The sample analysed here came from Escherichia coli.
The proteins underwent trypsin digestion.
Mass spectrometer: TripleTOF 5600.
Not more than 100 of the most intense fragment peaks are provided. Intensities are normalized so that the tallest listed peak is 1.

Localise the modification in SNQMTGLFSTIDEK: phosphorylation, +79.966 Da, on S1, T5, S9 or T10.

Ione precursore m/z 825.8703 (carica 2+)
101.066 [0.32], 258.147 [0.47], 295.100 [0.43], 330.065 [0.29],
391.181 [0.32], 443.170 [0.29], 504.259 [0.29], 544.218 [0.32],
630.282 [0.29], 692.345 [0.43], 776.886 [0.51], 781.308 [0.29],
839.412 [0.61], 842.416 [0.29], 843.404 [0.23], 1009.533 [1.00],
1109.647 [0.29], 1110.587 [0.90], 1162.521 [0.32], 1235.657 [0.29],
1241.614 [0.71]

Agreement with y10 at 1110.587 and y11 at 1241.614 is found for S1 but not for T5. Putting the modification on S1 matches y9 at 1009.533, y10 at 1110.587 and y11 at 1241.614; putting it on S9 does not. y9 at 1009.533, y10 at 1110.587 and y11 at 1241.614 can be matched with the modification on S1, but not with it on T10. The site is S1, that is, S[+79.9663]NQMTGLFSTIDEK.

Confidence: 90%
Identified fragments:
258.147	y2-H2O
391.181	y3
443.170	b4-H3PO4
504.259	y4
544.218	b5-H3PO4
692.345	y6
839.412	y7
1009.533	y9
1110.587	y10
1241.614	y11